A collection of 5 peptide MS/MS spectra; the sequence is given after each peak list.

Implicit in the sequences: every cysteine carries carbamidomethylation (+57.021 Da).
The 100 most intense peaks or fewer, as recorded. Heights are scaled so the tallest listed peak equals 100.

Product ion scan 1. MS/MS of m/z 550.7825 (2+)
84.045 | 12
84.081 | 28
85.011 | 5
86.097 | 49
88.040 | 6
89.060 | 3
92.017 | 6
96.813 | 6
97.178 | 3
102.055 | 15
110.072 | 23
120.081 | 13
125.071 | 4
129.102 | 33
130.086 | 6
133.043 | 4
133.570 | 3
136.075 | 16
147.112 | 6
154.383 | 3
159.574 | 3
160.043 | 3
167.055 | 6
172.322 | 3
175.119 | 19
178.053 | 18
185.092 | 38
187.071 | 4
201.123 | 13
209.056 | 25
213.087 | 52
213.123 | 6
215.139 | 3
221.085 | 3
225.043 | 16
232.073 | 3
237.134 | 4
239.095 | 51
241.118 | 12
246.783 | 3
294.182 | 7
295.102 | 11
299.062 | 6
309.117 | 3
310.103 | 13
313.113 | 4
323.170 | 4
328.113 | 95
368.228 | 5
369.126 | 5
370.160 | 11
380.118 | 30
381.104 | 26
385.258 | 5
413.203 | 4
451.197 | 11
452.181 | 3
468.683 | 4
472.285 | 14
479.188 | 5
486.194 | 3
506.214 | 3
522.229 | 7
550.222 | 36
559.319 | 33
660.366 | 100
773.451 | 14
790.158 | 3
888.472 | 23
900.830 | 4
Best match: DPDITSSPIR
ID confidence: 99%
Precursor mass error: -0.5 ppm | Taxon: Homo sapiens
Explained peaks: 86.097 = immonium L/I, 88.040 = a(1), 175.119 = y(1), 185.092 = a(2), 213.087 = b(2), 215.139 = internal IT, 310.103 = b(3)-H2O, 328.113 = b(3), 368.228 = y(3)-NH3, 385.258 = y(3), 472.285 = y(4), 559.319 = y(5), 660.366 = y(6), 773.451 = y(7), 888.472 = y(8)

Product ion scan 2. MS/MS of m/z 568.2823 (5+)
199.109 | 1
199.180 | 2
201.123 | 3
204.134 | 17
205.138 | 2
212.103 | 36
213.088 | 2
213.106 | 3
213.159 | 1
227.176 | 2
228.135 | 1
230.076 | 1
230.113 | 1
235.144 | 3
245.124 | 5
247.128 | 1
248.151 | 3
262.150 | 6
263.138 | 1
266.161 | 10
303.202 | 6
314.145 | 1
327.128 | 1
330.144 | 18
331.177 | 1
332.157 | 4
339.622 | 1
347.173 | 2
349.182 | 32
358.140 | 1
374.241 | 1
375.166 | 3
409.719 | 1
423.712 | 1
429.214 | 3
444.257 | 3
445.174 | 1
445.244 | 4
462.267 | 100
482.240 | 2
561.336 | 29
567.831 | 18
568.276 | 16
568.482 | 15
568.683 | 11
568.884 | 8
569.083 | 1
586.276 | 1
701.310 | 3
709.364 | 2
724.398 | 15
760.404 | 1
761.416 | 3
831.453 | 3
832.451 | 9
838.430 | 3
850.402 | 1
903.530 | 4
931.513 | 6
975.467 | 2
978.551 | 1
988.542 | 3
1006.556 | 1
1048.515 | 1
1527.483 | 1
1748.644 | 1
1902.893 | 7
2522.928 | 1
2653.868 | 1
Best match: HKTDLNHENLKGGDDLDPNYVLSSR
ID confidence: 90%
Precursor mass error: +0.4 ppm | Taxon: Homo sapiens
Explained peaks: 199.109 = b(5) 3+, 201.123 = internal LS, 212.103 = internal PN, 213.088 = internal DP, 213.106 = internal PN isotope, 213.159 = internal VL, 228.135 = internal LN, 230.076 = internal GGD, 235.144 = internal YV-CO, 245.124 = y(2)-NH3, 248.151 = b(2)-H2O, 262.150 = y(2), 263.138 = internal YV, 266.161 = b(2), 327.128 = internal DPN, 331.177 = y(3)-H2O, 332.157 = y(3)-NH3, 349.182 = y(3), 375.166 = internal PNY, 423.712 = b(7) 2+, 444.257 = y(4)-H2O, 445.244 = y(4)-NH3, 462.267 = y(4), 482.240 = b(4), 561.336 = y(5), 709.364 = b(6), 724.398 = y(6), 975.467 = b(8), 1902.893 = b(17)

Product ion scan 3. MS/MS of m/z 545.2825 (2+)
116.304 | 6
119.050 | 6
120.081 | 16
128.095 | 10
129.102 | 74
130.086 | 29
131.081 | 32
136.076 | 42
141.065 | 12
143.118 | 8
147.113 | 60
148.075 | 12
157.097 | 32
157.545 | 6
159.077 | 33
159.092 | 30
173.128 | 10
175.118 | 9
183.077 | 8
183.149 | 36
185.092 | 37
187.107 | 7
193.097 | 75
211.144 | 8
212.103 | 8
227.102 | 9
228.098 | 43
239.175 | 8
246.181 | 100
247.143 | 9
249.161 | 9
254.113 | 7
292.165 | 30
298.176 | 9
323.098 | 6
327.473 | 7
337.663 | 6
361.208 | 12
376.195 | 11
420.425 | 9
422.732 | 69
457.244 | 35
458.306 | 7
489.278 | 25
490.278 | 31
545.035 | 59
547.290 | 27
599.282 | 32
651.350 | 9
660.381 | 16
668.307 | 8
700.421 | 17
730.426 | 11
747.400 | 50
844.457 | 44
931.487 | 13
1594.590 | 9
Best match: ASSPSIWDVK
ID confidence: 99%
Precursor mass error: +0.2 ppm | Taxon: Homo sapiens
Explained peaks: 129.102 = y(1)-H2O, 130.086 = y(1)-NH3, 131.081 = a(2), 141.065 = b(2)-H2O, 147.113 = y(1), 157.097 = internal SP-CO, 159.077 = b(2), 159.092 = immonium W, 185.092 = internal SP, 228.098 = b(3)-H2O, 246.181 = y(2), 298.176 = internal PSI, 361.208 = y(3), 422.732 = y(7) 2+, 457.244 = y(8)-H2O 2+, 547.290 = y(4), 599.282 = internal PSIWD, 747.400 = y(6), 844.457 = y(7), 931.487 = y(8)

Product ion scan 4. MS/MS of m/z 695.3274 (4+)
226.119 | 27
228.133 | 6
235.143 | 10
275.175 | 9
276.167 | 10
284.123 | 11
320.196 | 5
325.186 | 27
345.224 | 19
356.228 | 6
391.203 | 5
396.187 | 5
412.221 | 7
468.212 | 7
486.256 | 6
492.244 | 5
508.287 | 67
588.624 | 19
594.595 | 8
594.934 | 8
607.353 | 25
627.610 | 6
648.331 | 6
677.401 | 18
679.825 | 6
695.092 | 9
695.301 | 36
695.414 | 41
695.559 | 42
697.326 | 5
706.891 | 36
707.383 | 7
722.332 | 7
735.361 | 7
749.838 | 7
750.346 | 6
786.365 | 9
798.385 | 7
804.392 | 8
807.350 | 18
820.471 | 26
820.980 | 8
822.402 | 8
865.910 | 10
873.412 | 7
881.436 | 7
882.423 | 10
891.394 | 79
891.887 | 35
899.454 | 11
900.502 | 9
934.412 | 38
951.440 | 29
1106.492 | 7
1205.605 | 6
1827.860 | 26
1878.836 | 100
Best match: KVQYESSEPADFKVDEDGM(ox)VYAVR
ID confidence: 90%
Precursor mass error: -1.8 ppm | Taxon: Homo sapiens
Explained peaks: 284.123 = internal PAD, 345.224 = y(3), 356.228 = b(3), 508.287 = y(4), 607.353 = y(5), 648.331 = b(5), 735.361 = b(6), 804.392 = b(7)-H2O, 822.402 = b(7), 865.910 = y(15) 2+, 934.412 = b(8)-NH3, 951.440 = b(8), 1827.860 = y(16)

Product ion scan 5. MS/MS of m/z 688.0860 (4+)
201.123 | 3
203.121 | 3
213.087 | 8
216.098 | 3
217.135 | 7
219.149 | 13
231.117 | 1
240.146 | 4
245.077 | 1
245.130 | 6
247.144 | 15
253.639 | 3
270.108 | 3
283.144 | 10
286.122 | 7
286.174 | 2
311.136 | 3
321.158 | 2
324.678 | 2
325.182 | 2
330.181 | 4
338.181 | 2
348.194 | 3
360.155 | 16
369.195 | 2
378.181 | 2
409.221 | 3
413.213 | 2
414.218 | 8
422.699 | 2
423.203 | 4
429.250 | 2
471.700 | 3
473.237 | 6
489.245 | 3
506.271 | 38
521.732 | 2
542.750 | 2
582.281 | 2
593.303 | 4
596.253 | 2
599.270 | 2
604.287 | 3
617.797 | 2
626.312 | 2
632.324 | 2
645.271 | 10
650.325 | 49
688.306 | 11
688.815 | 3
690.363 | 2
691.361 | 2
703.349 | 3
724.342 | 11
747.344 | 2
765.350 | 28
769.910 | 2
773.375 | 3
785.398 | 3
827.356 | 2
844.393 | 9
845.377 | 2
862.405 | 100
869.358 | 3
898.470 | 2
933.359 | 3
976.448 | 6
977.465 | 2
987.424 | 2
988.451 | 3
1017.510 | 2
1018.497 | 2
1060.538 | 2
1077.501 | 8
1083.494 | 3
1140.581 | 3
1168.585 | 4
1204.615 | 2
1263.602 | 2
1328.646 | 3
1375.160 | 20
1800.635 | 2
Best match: YFKPGMPFDLMVFVTNPDGSPAYR
ID confidence: 99%
Precursor mass error: +2.5 ppm | Taxon: Homo sapiens
Explained peaks: 201.123 = internal VT, 203.121 = internal MV-CO, 213.087 = internal PD, 216.098 = internal TN, 217.135 = internal PF-CO, 219.149 = internal VF-CO, 231.117 = internal MV, 245.130 = internal PF, 247.144 = internal VF, 253.639 = y(4) 2+, 270.108 = internal PDG, 283.144 = a(2), 286.122 = internal PGM, 311.136 = b(2), 321.158 = y(2)-NH3, 330.181 = internal FVT-H2O, 338.181 = y(2), 348.194 = internal FVT, 360.155 = internal PFD, 378.181 = internal MVF, 409.221 = y(3), 414.218 = internal KPGM, 422.699 = y(8)-H2O 2+, 473.237 = internal PFDL, 489.245 = y(4)-NH3, 506.271 = y(4), 593.303 = b(5), 645.271 = internal PGMPFD, 650.325 = y(6), 703.349 = internal PFDLMV, 724.342 = b(6), 747.344 = y(7)-H2O, 765.350 = y(7), 844.393 = y(8)-H2O, 845.377 = y(8)-NH3, 862.405 = y(8), 976.448 = y(9), 1077.501 = y(10), 1083.494 = b(9), 1375.160 = p 2+

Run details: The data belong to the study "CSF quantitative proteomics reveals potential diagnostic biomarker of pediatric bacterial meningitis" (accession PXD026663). The sample material stems from Homo sapiens. The digest was prepared with trypsin. Mass spectrometer used: Q Exactive. Note that fragments of known charge are reported as if singly charged.